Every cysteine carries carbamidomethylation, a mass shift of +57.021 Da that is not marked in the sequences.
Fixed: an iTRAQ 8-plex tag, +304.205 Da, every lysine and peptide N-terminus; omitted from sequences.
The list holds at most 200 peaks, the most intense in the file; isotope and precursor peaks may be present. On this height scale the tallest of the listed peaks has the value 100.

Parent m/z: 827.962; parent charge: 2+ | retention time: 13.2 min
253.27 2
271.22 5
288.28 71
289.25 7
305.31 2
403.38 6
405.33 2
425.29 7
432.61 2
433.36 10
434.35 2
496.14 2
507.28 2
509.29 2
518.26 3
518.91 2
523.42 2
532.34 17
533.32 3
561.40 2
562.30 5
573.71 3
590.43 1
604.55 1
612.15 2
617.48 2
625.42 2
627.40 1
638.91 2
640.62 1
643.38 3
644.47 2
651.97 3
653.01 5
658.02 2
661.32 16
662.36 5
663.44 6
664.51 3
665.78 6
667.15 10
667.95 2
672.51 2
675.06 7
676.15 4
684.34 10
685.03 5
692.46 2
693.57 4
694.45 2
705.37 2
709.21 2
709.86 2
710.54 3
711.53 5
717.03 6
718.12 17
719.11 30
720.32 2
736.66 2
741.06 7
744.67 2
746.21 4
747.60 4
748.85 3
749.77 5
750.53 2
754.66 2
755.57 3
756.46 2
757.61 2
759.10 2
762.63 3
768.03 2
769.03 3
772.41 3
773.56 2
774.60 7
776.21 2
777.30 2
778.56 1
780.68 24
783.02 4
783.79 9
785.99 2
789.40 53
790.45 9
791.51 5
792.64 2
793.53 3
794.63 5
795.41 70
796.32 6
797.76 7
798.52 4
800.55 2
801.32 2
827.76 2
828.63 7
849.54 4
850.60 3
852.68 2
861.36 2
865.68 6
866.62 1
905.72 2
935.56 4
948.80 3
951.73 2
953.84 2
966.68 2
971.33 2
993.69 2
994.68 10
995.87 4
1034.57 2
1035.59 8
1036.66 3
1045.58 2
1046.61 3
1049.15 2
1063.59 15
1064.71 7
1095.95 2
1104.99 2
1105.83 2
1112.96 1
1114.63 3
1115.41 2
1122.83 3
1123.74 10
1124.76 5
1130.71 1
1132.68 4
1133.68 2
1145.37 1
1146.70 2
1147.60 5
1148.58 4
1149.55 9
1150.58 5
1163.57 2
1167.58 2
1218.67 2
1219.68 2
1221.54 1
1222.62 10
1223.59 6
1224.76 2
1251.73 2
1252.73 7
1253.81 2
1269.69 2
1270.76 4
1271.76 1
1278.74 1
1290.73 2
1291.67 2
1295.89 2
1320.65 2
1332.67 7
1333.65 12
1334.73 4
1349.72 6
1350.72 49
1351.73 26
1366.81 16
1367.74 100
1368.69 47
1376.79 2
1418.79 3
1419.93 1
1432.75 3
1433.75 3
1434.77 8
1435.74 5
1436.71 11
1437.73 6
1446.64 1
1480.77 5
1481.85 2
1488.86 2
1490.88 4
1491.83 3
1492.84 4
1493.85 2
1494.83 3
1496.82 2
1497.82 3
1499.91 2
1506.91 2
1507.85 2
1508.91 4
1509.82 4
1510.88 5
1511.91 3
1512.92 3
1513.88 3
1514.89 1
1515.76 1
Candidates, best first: {"QKEEEDLR": "99%"}
Monoisotopic mass: 1653.9147 Da | Intensity explained: 38% | Cleavages seen: 6 of 7 | Order taken from the database: L7-R8
Interpreted peaks: y2-NH3+ = 271.22; y2+ = 288.28; y3+ = 403.38; b1+ = 433.36; b1+ 13C = 434.35; y4+ = 532.34; y4+ 13C = 533.32; y5-H2O+ = 643.38; y5-H2O+ 13C = 644.47; y5+ = 661.32; y5+ 13C = 662.36; b6++ = 684.34; y6-H2O+ = 772.41; y6+ = 790.45; y6+ 13C = 791.51; b2+ = 865.68; b2+ 13C = 866.62; b3+ = 994.68; b3+ 13C = 995.87; b4+ = 1123.74; b4+ 13C = 1124.76; y7+ = 1222.62; y7+ 13C = 1223.59; b5+ = 1252.73; b5+ 13C = 1253.81; b6-NH3+ = 1350.72; b6-NH3+ 13C = 1351.73; b6+ = 1367.74; b6+ 13C = 1368.69

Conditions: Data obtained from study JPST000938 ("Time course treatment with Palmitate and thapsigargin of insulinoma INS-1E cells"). Origin (species): Rattus rattus. Proteins digested, iTRAQ 8-plex labelled, pooled, fractionated by liquid chromatography (fractions each run separately), analysed by LC-MS/MS on LTQ Orbitrap Velos. The sample: material: INS-1E insulinoma cells; strain: INS-1E. Proteins were proteolysed with trypsin. Instrument = LTQ Orbitrap Velos; fragmentation = CID. Fragment tolerance: 0.5 m/z.